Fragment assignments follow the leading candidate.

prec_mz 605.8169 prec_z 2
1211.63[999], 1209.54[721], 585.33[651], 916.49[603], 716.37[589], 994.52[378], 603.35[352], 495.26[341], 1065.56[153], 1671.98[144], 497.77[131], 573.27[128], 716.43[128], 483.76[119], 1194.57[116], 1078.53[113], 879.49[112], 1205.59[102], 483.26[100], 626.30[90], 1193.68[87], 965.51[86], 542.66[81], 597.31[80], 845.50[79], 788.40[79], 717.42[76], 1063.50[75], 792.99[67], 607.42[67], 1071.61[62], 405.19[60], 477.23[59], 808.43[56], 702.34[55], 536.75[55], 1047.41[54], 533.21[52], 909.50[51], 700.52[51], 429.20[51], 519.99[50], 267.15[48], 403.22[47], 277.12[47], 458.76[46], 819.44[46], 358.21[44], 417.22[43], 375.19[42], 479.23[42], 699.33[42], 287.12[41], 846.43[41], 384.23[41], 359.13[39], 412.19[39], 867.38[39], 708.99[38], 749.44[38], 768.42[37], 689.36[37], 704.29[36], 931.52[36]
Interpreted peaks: 375.19 = y3 | 585.33 = y5 | 716.37 = y6 | 916.49 = y7 | 495.26 = b3 | 626.30 = b4 | 267.15 = a2 | 597.31 = precursor-NH3 2+ | 479.23 = internal FK[+72.0211]M
Matches:
  FFK[+72.0211]MPINNK: 0.90
Formula: C57H87N13O14S
Error: -2.0 ppm
Share of listed intensity explained: 30%
Cleavages seen: 4 of 8
Precursor neutral mass: 1209.619 Da
Residues the ladder does not order: P5-I6, N7-K9

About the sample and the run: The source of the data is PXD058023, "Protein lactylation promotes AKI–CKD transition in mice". The biological source of the sample is Mus musculus. Sample details: material: kidney. Proteins were cut into peptides with trypsin. Measured on timsTOF Pro. Note that fragments of known charge are reported as if singly charged.